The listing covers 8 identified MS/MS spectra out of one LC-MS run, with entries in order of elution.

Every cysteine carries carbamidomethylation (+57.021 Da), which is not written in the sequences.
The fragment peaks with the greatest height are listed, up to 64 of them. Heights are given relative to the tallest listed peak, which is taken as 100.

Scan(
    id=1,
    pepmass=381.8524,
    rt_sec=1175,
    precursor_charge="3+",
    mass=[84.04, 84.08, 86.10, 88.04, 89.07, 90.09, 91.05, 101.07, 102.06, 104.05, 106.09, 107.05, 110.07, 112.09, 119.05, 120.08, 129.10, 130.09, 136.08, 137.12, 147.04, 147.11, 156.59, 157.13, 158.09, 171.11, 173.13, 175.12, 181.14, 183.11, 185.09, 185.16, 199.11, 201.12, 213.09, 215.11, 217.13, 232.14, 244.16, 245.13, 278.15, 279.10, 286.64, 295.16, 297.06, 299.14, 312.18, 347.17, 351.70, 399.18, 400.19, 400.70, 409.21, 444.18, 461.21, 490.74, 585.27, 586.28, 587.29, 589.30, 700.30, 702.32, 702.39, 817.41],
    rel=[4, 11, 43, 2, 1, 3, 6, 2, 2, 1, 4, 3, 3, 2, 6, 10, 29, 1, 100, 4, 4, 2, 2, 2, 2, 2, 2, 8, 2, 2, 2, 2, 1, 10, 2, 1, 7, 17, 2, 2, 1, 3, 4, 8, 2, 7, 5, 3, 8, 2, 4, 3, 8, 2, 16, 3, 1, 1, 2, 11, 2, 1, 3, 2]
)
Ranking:
1. YYN(deam)LKNDGR (secure, 99%)
Modifications: deamidation on N3
Cleavages seen: 8 of 8
Species: Homo sapiens
Assignments: imm. Y at 136.08, imm. L/I at 86.10, y2 at 232.14, y4 at 461.21, imm. K-NH3 at 84.08, y5 at 589.30, y6^2 at 351.70, y5^2 at 295.16, y7^2 at 409.21, y1 at 175.12, a2 at 299.14, y5-NH3^2 at 286.64, y3 at 347.17, int YN(deam) at 279.10, y6 at 702.39, y8^2 at 490.74, y7-NH3^2 at 400.70, y7 at 817.41, imm. R-NH3 at 112.09, y4-NH3 at 444.18, y1-NH3 at 158.09, imm. D at 88.04, y2-NH3 at 215.11

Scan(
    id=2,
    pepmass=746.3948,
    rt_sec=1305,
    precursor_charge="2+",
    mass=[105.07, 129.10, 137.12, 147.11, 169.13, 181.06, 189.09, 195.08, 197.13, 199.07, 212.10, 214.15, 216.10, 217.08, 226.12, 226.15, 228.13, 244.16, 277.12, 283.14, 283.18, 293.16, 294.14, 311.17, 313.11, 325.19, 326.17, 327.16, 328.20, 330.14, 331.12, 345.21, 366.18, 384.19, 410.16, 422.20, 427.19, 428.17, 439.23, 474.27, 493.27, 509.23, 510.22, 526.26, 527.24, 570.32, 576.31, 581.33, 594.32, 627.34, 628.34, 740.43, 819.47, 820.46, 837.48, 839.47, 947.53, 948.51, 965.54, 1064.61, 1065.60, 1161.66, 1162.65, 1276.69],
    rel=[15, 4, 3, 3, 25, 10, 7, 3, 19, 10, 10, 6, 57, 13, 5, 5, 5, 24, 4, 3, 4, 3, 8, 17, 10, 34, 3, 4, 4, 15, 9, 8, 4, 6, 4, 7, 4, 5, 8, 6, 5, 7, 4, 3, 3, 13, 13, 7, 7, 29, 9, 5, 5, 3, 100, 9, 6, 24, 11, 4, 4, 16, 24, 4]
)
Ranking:
1. SQN(deam)PVQPIGPQTPK (probable, 95%)
Modifications: deamidation on N3
Cleavages seen: 11 of 13
Species: Homo sapiens
Assignments: y8 at 837.48, b2 at 216.10, int PVQ at 325.19, y6 at 627.34, int PV-CO at 169.13, y2 at 244.16, y9-NH3 at 948.51, int PV at 197.13, y11 at 1161.66, y5 at 570.32, y9 at 965.54, b2-NH3 at 199.07, b3-H2O at 313.11, b3 at 331.12, y3 at 345.21, b5-H2O at 509.23, int PIGPQT at 594.32, y11^2 at 581.33, y9-H2O at 947.53, y9-H2O^2 at 474.27, int GPQT at 384.19, y7 at 740.43, b4 at 428.17, y8-H2O at 819.47, y2-H2O at 226.15, int QP at 226.12, int VQ at 228.13, int PIGPQ at 493.27, b4-H2O at 410.16, y10 M+1 at 1065.60, y12 at 1276.69, y10 at 1064.61, int PQT at 327.16, y1-H2O at 129.10, b5-NH3 at 510.22, b5 at 527.24, int GPQ at 283.14, y1 at 147.11, y8-NH3 at 820.46

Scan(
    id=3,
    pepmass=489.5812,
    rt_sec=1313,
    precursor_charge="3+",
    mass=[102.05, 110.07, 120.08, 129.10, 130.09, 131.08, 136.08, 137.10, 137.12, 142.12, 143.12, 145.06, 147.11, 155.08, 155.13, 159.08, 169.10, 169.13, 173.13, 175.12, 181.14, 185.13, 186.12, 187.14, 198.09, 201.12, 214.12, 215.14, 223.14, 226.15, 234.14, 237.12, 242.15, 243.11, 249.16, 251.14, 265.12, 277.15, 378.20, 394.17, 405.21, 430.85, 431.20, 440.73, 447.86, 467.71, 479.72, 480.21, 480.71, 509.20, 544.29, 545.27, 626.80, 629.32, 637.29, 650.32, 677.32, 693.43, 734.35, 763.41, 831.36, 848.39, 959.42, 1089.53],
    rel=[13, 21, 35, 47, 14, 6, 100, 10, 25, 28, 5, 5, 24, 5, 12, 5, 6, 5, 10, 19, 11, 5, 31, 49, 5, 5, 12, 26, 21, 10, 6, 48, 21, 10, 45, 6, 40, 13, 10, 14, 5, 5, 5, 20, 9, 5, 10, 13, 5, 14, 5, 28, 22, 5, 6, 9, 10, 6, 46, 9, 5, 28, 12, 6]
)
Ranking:
1. ITYLQNPKDCSK (secure, 99%)
Modifications: only the fixed ones
Cleavages seen: 10 of 11
Species: Homo sapiens
Assignments: imm. Y at 136.08, a2 at 187.14, int TY-CO at 237.12, y1-H2O at 129.10, y6 at 734.35, int YL-CO at 249.16, int TY at 265.12, y9^2 at 545.27, y7 at 848.39, b2 at 215.14, y1 at 147.11, y10^2 at 626.80, int LQ at 242.15, y3 at 394.17, y4 at 509.20, y1-NH3 at 130.09, y8-NH3^2 at 480.21, int YL at 277.15, y8-NH3 at 959.42, y8-H2O^2 at 479.72, int QN at 243.11, b3 at 378.20, y11^2 at 677.32, int PK at 226.15, y5 at 637.29, y9 at 1089.53, y2 at 234.14, int YLQ at 405.21, y7-NH3 at 831.36

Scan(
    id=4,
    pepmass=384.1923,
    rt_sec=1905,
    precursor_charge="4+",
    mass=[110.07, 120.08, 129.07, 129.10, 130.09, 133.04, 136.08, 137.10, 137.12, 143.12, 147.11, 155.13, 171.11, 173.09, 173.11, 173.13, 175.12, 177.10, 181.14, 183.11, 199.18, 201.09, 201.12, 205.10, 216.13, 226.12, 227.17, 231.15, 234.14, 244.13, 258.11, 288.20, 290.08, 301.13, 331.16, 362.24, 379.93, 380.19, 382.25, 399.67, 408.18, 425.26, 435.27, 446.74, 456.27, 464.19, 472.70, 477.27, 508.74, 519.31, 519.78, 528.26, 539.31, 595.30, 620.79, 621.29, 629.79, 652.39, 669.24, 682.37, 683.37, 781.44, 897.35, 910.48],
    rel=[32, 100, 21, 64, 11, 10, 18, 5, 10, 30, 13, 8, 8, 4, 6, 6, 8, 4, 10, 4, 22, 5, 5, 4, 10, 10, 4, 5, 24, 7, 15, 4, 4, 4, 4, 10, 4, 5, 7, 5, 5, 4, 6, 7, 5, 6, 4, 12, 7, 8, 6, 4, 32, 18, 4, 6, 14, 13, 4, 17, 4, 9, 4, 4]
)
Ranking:
1. KFGGQHCEIDKSK (secure, 99%)
Modifications: only the fixed ones
Cleavages seen: 8 of 12
Species: Homo sapiens
Assignments: imm. F at 120.08, y1-H2O at 129.10, imm. H at 110.07, y2 at 234.14, y11^2 at 629.79, y1 at 147.11, y4 at 477.27, y1-NH3 at 130.09, imm. C(cam) at 133.04, y2-H2O at 216.13, y3 at 362.24, y8^2 at 508.74, y11-NH3^2 at 621.29, y3-NH3^2 at 173.11, b8-NH3^2 at 464.19, p-NH3^4 M+1 at 380.19, b7-NH3^2 at 399.67, b7^2 at 408.18, p-NH3^4 at 379.93, b8^2 at 472.70, int DKS at 331.16, y11-H2O^2 at 620.79

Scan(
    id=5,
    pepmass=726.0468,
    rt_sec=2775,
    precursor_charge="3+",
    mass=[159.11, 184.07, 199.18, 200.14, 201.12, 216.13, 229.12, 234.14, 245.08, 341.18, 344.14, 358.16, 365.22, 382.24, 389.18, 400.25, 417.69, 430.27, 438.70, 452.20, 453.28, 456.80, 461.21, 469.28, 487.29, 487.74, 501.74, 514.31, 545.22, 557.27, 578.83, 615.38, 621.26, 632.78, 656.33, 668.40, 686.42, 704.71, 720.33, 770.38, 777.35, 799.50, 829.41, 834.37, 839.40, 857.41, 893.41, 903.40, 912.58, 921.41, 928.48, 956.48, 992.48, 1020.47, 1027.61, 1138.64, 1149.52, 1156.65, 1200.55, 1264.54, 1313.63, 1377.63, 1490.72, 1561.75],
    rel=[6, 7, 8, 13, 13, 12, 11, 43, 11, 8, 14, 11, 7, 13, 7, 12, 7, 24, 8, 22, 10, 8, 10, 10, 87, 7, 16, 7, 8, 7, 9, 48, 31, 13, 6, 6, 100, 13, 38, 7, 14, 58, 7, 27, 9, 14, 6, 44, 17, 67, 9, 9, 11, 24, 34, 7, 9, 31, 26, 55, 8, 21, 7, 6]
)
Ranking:
1. RTM(ox)SEVGGSVEDLIAKGPVSK (secure, 99%)
Modifications: oxidation on M3
Cleavages seen: 14 of 20
Species: Homo sapiens
Assignments: y7 at 686.42, y5 at 487.29, b9 at 921.41, y8 at 799.50, b12 at 1264.54, y6 at 615.38, b9-H2O at 903.40, y2 at 234.14, b6 at 720.33, y10 at 1027.61, b5 at 621.26, y11 at 1156.65, b8 at 834.37, b12-CH4SO at 1200.55, b10 at 1020.47, y4 at 430.27, b9-H2O^2 at 452.20, b13 at 1377.63, y9 at 912.58, b10-H2O^2 at 501.74, int VED at 344.14, b7 at 777.35, b9-CH4SO at 857.41, p-CH4SO^3 at 704.71, b12^2 at 632.78, int AK at 200.14, int EV-CO at 201.12, int KGPV at 382.24, y8^2 at 400.25, y2-H2O at 216.13, a10 at 992.48, int EV at 229.12, int ED at 245.08, int EDL at 358.16, b9^2 at 461.21, y5-H2O at 469.28, b11 at 1149.52, b10-CH4SO at 956.48, y11^2 at 578.83, y9^2 at 456.80, int GPVS at 341.18, b13-CH4SO at 1313.63, b8^2 at 417.69, b7^2 at 389.18, b14 at 1490.72, y10^2 at 514.31, y11-H2O at 1138.64, b8-CH4SO at 770.38, b5-CH4SO at 557.27, b15 at 1561.75, y7-H2O at 668.40, a9 at 893.41, b6-CH4SO at 656.33

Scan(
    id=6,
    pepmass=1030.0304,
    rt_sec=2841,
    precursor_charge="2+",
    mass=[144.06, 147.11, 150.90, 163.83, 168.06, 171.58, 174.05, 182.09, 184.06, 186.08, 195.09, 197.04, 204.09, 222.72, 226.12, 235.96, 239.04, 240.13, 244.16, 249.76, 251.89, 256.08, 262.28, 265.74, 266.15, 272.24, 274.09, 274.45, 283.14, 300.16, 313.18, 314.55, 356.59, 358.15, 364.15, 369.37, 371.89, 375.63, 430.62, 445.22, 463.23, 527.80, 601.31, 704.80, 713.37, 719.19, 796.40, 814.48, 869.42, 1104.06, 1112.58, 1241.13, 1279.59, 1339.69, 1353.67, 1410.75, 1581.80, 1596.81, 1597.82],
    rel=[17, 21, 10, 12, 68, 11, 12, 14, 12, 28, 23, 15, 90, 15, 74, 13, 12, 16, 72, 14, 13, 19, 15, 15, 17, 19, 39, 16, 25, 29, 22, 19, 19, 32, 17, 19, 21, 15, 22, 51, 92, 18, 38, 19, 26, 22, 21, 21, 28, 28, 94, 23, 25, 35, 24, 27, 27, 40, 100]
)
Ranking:
1. GNKYWAVQGQNVLHGYPK (probable, 90%)
Modifications: none
Cleavages seen: 7 of 17
Species: Homo sapiens
Assignments: y10 at 1112.58, b4 at 463.23, y2 at 244.16, b4-H2O at 445.22, y14 at 1596.81, y5 at 601.31, int HGY at 358.15, b3 at 300.16, y13 at 1410.75, b3-NH3 at 283.14, y1 at 147.11

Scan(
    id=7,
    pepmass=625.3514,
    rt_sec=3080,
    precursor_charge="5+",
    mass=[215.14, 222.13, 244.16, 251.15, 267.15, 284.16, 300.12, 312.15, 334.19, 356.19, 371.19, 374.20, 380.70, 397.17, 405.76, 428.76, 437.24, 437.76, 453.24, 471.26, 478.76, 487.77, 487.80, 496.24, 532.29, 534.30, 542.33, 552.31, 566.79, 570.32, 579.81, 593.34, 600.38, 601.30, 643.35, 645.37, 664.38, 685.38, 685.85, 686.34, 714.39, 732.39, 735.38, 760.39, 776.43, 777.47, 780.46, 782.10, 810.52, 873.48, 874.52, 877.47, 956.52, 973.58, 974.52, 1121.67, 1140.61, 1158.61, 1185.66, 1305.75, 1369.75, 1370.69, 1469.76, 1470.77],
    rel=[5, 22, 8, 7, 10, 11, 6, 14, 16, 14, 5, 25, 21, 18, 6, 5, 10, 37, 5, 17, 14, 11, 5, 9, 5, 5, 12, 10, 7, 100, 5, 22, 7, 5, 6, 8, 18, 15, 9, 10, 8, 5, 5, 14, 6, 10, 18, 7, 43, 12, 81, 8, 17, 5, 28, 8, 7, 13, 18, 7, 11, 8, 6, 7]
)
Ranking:
1. KASSPVPLPPVTHLDLTPSPDVPLTIM(ox)KR (probable, 90%)
Modifications: oxidation on M27
Cleavages seen: 11 of 28
Species: Homo sapiens
Assignments: b6 at 570.32, y7 at 874.52, y7-CH4SO at 810.52, y7^2 at 437.76, b4 at 374.20, y10^2 at 593.34, y5^3 at 222.13, int PSPD at 397.17, y10 at 1185.66, y5 at 664.38, b8 at 780.46, b5 at 471.26, b7^2 at 334.19, y12^2 at 685.38, b4-H2O at 356.19, int PDV at 312.15, a6 at 542.33, y12 at 1369.75, int SPV at 284.16, b6-H2O at 552.31, y6 at 777.47, int PSPDV at 496.24, int PPVTHL at 645.37, y10-CH4SO at 1121.67, y5-CH4SO at 600.38, y12-CH4SO at 1305.75, int HL at 251.15, y7-CH4SO^2 at 405.76, int SPD at 300.12, int PPVTH at 532.29, int LT at 215.14, b5-H2O at 453.24, y8 at 973.58, y7-H2O^2 at 428.76, int SSPV at 371.19

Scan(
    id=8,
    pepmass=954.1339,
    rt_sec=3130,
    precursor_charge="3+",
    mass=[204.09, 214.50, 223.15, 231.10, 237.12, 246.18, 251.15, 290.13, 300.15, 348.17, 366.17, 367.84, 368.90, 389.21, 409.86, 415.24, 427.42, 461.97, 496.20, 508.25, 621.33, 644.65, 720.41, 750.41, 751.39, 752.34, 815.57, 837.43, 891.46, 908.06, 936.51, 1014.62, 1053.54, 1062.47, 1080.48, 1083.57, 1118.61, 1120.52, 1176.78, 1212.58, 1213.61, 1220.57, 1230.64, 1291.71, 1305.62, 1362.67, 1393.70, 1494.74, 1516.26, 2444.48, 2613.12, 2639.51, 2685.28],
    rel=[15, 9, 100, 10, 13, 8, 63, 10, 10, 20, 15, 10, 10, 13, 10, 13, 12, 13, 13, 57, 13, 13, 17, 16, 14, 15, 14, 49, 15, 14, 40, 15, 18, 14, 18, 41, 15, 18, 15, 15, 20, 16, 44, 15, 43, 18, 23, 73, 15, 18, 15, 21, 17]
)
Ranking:
1. HIDAALSEENTGKTYFFVANKYWR (probable, 90%)
Modifications: none
Cleavages seen: 12 of 23
Species: Homo sapiens
Assignments: a2 at 223.15, y11 at 1494.74, b2 at 251.15, b5 at 508.25, y6 at 837.43, y9 at 1230.64, y22^2 at 1305.62, y8 at 1083.57, y7 at 936.51, y10 at 1393.70, b3-H2O at 348.17, y9-NH3 at 1213.61, y18^2 at 1120.52, b10 at 1080.48, b3 at 366.17, y20^2 at 1212.58, b10-H2O at 1062.47, b6 at 621.33, int IDA at 300.15

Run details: This sample is of Homo sapiens origin. The digestion used trypsin. Fragmentation by HCD.